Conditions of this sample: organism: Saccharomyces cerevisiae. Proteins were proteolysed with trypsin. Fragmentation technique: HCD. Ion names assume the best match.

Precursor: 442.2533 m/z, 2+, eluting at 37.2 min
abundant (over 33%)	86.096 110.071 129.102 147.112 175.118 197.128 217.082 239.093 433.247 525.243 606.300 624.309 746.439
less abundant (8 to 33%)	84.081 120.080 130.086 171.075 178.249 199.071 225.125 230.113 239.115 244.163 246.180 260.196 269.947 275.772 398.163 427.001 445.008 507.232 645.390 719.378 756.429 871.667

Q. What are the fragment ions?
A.
  147.11 y1
  260.20 y2
  244.16 y5^2
  645.39 y7
  746.44 y8
  239.12 b2
  525.24 b6
  624.31 b7
  129.10 y1-H2O
  130.09 y1-NH3
  507.23 b6-H2O
  606.30 b7-H2O
  719.38 b8-H2O
  433.25 precursor-H2O^2
  84.08 immonium K-NH3
  86.10 immonium L/I
  110.07 immonium H

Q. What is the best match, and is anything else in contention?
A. HTASGAVIK (99%)